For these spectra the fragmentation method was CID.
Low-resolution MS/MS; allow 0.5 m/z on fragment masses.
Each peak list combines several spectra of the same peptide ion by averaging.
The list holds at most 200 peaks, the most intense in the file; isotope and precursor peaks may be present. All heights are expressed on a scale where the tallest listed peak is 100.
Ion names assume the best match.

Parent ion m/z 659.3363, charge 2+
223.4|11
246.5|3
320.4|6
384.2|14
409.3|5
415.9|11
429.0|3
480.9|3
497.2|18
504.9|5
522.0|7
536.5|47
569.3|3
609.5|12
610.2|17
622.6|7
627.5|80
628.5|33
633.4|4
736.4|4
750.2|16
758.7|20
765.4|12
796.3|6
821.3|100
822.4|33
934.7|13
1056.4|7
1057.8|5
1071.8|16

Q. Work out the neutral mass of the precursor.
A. Mass (neutral) 1316.658 Da, computed as (m/z − 1.00728) × 2.

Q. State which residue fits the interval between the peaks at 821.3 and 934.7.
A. The gap is 113.4, which matches leucine or isoleucine (L/I), residue mass 113.1.

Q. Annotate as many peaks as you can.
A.
mz,ion
409.3,y3 +M[Oxidation]SR
522.0,y4 +L
750.2,y6 +EV
821.3,y7 +A
934.7,y8 +I
536.5,y9++ +H
610.2,y10++ +M[Oxidation]
384.2,b3 +VM[Oxidation]H
497.2,b4 +I
796.3,b7 +AEV
1056.4,b9 +LM[Oxidation]
822.4,y7 13C

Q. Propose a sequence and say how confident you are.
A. VM[Oxidation]HIAEVLM[Oxidation]SR (confidence 0.99)

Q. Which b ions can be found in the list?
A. b3, b4, b7 and b9.

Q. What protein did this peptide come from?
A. Uncharacterized protein YkgE (ykgE, P77252), residues 229 to 239.

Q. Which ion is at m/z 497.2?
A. m/z 497.2 is due to b4, that is, the first 4 residues (VMHI), charge 1+.

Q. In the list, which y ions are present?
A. y3, y4, y6, y7, y8, y9 and y10.